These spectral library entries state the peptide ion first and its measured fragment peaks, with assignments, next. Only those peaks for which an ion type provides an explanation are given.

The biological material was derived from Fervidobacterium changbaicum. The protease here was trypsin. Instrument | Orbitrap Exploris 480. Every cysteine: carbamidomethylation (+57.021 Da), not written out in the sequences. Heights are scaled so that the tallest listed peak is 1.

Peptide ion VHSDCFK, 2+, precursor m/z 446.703
120.081/0.41 "F immonium"
129.102/0.88 "y1-18"
130.086/0.28 "y1-17"
133.043/0.23 "C(cam) immonium"
147.113/0.38 "y1"
209.140/0.29 "a2"
237.135/0.63 "b2"
294.182/0.20 "y2"
340.127/0.08 "int(HSD)"
363.096/0.26 "int(SDC)"
388.163/0.38 "y6-18^2"
397.169/1.00 "y6^2"
437.699/0.05 "prec-18^2"
438.198/0.05 "prec-18^2 13C"
454.212/0.29 "y3"
500.155/0.12 "int(HSDC)"
569.236/0.10 "y4"
656.270/1.00 "y5"
793.328/0.15 "y6"
Confidence: 99%

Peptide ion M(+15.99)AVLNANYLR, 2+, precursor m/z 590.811
136.075/0.64 "Y immonium"
155.081/0.15 "b2-64"
175.119/0.64 "y1"
191.085/0.48 "a2"
219.079/0.50 "b2"
254.149/0.27 "b3-64"
290.152/0.13 "a3"
318.148/0.46 "b3"
451.269/0.12 "y3"
636.347/0.20 "y5"
750.393/0.46 "y6"
863.474/1.00 "y7"
962.536/0.43 "y8"
Confidence: 99%

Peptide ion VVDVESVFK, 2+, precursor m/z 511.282
120.081/0.52 "F immonium"
129.102/0.25 "y1-18"
130.086/0.05 "y1-17"
147.112/0.14 "y1"
171.149/1.00 "a2"
199.144/0.25 "b2"
276.172/0.04 "y2-18"
277.155/0.05 "y2-17"
294.181/0.28 "y2"
298.139/0.04 "int(VES-18)"
314.171/0.10 "b3"
316.151/0.05 "int(VES)"
344.144/0.07 "int(DVE)"
393.251/0.08 "y3"
431.177/0.09 "int(DVES)"
480.282/0.14 "y4"
591.315/0.05 "y5-18"
609.324/0.16 "y5"
708.392/0.11 "y6"
805.415/0.04 "y7-18"
806.387/0.04 "y7-17"
823.418/0.66 "y7"
922.496/0.14 "y8"
Confidence: 99%

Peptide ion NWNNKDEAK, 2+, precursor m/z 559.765
129.103/1.00 "y1-18"
130.086/0.28 "y1-17"
147.113/0.58 "y1"
159.092/0.44 "W immonium"
200.139/0.08 "y2-18"
218.150/0.53 "y2"
273.136/0.70 "a2"
284.104/0.12 "b2-17"
329.185/0.14 "y3-18"
347.193/0.09 "y3"
462.219/0.16 "y4"
472.216/0.08 "int(NNKD)"
502.740/0.12 "y8^2"
543.271/0.08 "int(WNNK)"
551.247/0.14 "prec-17^2"
590.306/0.10 "y5"
704.359/0.21 "y6"
772.335/0.06 "b6"
801.377/0.14 "y7-17"
818.401/0.61 "y7"
901.385/0.12 "b7"
Confidence: 99%